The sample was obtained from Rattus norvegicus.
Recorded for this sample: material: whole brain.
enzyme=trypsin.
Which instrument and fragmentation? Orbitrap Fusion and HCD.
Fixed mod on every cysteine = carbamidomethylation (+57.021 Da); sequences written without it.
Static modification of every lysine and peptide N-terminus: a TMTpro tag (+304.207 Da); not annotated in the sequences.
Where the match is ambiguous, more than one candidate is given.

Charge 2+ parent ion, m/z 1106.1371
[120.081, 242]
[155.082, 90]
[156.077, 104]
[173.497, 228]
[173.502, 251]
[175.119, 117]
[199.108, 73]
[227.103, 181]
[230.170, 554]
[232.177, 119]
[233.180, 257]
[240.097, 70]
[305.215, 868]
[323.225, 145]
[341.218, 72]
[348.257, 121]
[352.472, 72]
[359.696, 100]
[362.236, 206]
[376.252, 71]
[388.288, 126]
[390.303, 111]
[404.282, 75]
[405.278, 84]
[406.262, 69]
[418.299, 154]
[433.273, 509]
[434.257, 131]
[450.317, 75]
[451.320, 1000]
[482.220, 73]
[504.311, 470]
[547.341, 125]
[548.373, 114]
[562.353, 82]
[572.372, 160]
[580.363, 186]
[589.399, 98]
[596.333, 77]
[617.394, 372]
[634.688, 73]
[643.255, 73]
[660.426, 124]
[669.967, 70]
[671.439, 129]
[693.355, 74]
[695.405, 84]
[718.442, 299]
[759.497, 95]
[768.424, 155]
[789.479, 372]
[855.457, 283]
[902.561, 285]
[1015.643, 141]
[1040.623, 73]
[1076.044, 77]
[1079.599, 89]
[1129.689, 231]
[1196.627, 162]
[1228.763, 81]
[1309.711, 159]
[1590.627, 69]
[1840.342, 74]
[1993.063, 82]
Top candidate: QAITALLNVQSGMEK
Match probability: 0.99
Mods: only the fixed ones | Monoisotopic mass: 2210.2590 Da | Explained intensity: 52% | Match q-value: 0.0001 | Taxon: Rattus norvegicus | Precursor neutral mass: 2210.260 Da | Residues the ladder does not order: G12-M13
Peak identities:
[120.081, 242] (unknown)
[155.082, 90] (unknown)
[156.077, 104] (unknown)
[173.497, 228] (unknown)
[173.502, 251] (unknown)
[175.119, 117] (unknown)
[199.108, 73] (unknown)
[227.103, 181] (unknown)
[230.170, 554] (unknown)
[232.177, 119] (unknown)
[233.180, 257] (unknown)
[240.097, 70] (unknown)
[305.215, 868] (intact tag)
[323.225, 145] (unknown)
[341.218, 72] (internal LLN)
[348.257, 121] (unknown)
[352.472, 72] (unknown)
[359.696, 100] (unknown)
[362.236, 206] (unknown)
[376.252, 71] (unknown)
[388.288, 126] (unknown)
[390.303, 111] (unknown)
[404.282, 75] (unknown)
[405.278, 84] (a1+)
[406.262, 69] (unknown)
[418.299, 154] (unknown)
[433.273, 509] (b1+)
[434.257, 131] (unknown)
[450.317, 75] (unknown)
[451.320, 1000] (y1+)
[482.220, 73] (unknown)
[504.311, 470] (b2+)
[547.341, 125] (unknown)
[548.373, 114] (unknown)
[562.353, 82] (y2-H2O+)
[572.372, 160] (unknown)
[580.363, 186] (y2+)
[589.399, 98] (a3+)
[596.333, 77] (unknown)
[617.394, 372] (b3+)
[634.688, 73] (unknown)
[643.255, 73] (unknown)
[660.426, 124] (unknown)
[669.967, 70] (unknown)
[671.439, 129] (unknown)
[693.355, 74] (unknown)
[695.405, 84] (unknown)
[718.442, 299] (b4+)
[759.497, 95] (unknown)
[768.424, 155] (y4+)
[789.479, 372] (b5+)
[855.457, 283] (y5+)
[902.561, 285] (b6+)
[1015.643, 141] (b7+)
[1040.623, 73] (unknown)
[1076.044, 77] (unknown)
[1079.599, 89] (unknown)
[1129.689, 231] (b8+)
[1196.627, 162] (y8+)
[1228.763, 81] (b9+)
[1309.711, 159] (y9+)
[1590.627, 69] (unknown)
[1840.342, 74] (unknown)
[1993.063, 82] (unknown)